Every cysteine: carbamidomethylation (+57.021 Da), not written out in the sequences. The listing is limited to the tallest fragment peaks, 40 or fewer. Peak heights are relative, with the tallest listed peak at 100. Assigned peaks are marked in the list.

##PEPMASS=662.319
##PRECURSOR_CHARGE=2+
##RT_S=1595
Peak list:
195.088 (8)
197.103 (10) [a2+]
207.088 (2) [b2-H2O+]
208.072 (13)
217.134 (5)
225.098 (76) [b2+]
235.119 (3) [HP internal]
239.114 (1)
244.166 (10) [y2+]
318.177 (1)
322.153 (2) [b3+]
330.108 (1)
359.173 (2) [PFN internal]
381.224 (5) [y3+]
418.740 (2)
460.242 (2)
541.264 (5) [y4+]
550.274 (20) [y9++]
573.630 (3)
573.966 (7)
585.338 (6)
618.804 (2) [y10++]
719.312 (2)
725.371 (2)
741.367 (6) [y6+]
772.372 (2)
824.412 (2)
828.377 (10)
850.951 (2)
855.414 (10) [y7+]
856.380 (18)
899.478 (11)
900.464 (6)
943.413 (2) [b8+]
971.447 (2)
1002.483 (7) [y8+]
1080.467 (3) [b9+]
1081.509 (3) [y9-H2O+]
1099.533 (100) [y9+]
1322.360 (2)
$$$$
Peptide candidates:
* SHPFNSLCHPK, 0.99
Formula: C58H86N18O16S; Calculated monoisotopic mass: 1322.6190 Da; Cleavages seen: 8 of 10; Protein's organism: Homo sapiens; Neutral mass: 1322.623 Da; Residues the ladder does not order: S6-L7, P10-K11

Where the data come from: Organism of origin: Homo sapiens. The sample: run type: fraction series; material: cell lysate tryptic digest; method: 2D SCX-RP UHPLC-MS/MS, short gradients; fraction: SCX 500 mM salt step. Fragmentation type: HCD.